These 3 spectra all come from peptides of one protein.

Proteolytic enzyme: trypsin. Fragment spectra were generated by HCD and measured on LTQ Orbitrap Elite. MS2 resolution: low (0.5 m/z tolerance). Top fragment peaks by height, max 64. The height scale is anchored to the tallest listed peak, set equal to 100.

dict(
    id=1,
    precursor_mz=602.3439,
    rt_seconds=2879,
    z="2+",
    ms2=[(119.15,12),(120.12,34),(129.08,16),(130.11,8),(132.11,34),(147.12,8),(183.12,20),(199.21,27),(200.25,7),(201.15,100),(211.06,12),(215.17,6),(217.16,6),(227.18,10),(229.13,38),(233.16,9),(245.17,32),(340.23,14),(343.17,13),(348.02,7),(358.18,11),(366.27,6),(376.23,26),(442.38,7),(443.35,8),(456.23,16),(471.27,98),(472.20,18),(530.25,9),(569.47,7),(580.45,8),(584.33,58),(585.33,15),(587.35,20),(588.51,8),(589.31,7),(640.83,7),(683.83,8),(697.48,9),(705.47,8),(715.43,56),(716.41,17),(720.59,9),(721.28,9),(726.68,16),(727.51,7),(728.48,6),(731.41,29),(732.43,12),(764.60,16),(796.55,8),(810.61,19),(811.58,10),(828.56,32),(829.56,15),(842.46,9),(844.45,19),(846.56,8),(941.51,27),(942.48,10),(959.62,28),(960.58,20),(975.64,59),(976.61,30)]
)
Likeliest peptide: EVFIKGPGMIL (98%)
Fragment matches:
132.11 y1+
245.17 y2+
530.25 y5+
587.35 y6+
715.43 y7+
828.56 y8+
975.64 y9+
229.13 b2+
959.62 b9+
227.18 y2-H2O+
697.48 y7-H2O+
211.06 b2-H2O+
471.27 b4-H2O+
941.51 b9-H2O+
201.15 a2+
376.23 b3+ or y3+
120.12 imm(F)
472.20 b4-H2O+ isotope
588.51 y6+ isotope
716.41 y7+ isotope
829.56 y8+ isotope
960.58 b9+ isotope
976.61 y9+ isotope

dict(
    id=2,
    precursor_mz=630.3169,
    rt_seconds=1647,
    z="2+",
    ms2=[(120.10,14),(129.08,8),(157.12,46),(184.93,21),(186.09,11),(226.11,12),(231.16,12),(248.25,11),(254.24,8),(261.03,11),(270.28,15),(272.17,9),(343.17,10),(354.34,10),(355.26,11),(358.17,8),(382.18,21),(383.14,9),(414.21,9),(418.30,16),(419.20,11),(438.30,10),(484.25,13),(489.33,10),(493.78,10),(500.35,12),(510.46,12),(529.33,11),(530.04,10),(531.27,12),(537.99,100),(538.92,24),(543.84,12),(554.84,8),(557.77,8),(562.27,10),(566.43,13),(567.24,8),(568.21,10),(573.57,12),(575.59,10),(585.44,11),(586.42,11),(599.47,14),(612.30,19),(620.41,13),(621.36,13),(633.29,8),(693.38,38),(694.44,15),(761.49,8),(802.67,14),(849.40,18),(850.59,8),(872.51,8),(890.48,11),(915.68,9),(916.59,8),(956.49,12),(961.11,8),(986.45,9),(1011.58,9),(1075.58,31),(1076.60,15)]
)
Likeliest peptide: AISATHIGPYET (98%)
Fragment matches:
120.10 y1+
566.43 y5+
1075.58 y10+
272.17 b3+
343.17 b4+
1011.58 b10+
231.16 y2-H2O+
254.24 b3-H2O+
157.12 a2+
1076.60 y10+ isotope

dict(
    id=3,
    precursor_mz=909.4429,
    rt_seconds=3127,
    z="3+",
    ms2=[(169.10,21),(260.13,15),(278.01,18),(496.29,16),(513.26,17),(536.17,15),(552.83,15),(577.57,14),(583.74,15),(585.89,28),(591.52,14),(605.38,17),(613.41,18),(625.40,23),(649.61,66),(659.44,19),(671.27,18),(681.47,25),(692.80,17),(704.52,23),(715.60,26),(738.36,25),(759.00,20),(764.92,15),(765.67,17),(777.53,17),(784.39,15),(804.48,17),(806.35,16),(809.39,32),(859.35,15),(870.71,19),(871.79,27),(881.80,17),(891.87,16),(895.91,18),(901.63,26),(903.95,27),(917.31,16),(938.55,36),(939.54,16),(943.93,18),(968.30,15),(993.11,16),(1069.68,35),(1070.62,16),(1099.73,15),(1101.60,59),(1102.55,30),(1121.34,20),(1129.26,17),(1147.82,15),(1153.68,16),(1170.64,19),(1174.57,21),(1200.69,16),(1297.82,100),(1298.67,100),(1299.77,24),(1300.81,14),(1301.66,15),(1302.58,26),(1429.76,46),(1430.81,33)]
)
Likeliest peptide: ISATHIGPYETMQPVYEAIESYAR (99%)
Fragment matches:
496.29 y4+
625.40 y5+
738.36 y6+
809.39 y7+
938.55 y8+
1101.60 y9+
1200.69 y10+
1297.82 y11+
649.61 y11++
777.53 b8+
1069.68 b10+
1170.64 b11+
585.89 b11++
1301.66 b12+
1429.76 b13+
715.60 b13++
704.52 y12-H2O++
605.38 b6-H2O+
804.48 b15-H2O++
939.54 y8+ isotope
1070.62 b10+ isotope
1102.55 y9+ isotope
1430.81 b13+ isotope

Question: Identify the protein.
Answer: Transcription activator effector binding (Ccel_3263, B8I0Z6, Ruminiclostridium cellulolyticum).

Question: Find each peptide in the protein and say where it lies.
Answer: AISATHIGPYET (87-98), ISATHIGPYETMQPVYEAIESYAR (88-111), EVFIKGPGMIL (123-133).

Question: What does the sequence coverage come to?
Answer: Coverage = 36/151 residues = 24%.